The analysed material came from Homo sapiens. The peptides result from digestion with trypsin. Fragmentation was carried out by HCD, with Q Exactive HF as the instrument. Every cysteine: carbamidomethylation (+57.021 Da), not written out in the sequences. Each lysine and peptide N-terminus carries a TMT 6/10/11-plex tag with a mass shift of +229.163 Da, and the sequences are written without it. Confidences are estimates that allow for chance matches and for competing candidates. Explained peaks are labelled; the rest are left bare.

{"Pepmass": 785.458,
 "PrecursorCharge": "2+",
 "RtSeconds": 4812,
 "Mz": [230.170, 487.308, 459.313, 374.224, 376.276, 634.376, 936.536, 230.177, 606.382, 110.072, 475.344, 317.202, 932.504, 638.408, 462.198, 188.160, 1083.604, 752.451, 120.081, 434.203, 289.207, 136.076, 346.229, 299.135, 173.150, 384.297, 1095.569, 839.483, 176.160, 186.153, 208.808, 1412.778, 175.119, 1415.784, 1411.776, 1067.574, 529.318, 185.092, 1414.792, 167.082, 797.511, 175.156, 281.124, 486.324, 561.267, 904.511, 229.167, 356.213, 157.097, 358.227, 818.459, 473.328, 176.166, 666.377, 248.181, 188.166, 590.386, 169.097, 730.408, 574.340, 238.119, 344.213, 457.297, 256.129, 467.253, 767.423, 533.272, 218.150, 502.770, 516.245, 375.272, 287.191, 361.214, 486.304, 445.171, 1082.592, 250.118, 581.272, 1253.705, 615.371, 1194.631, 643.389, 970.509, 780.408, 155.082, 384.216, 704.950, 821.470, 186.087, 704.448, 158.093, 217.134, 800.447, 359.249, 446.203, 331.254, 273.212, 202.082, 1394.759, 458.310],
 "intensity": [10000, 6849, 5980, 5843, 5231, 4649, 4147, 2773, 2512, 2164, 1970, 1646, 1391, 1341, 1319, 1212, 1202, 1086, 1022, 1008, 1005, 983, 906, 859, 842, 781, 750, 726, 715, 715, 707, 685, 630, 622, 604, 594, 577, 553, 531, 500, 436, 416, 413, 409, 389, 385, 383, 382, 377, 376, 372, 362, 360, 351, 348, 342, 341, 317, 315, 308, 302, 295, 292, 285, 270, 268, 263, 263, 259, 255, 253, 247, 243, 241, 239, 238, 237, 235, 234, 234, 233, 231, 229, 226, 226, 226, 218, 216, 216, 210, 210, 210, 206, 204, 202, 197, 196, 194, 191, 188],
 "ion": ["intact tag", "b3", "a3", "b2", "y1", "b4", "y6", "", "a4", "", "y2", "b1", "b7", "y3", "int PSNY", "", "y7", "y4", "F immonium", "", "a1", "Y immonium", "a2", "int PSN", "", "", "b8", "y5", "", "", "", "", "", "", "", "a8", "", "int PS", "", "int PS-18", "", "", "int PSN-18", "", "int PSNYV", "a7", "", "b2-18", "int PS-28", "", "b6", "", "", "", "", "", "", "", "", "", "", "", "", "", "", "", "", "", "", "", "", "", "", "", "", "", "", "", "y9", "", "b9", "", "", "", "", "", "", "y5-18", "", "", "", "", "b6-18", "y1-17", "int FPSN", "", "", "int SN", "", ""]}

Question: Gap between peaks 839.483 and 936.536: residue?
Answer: Spacing 97.053 -> proline (P), residue mass 97.053.

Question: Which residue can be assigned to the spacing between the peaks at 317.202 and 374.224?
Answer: A gap of 57.022 fits glycine (G), residue mass 57.021.

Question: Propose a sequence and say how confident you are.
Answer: SGIFPSNYVK 99%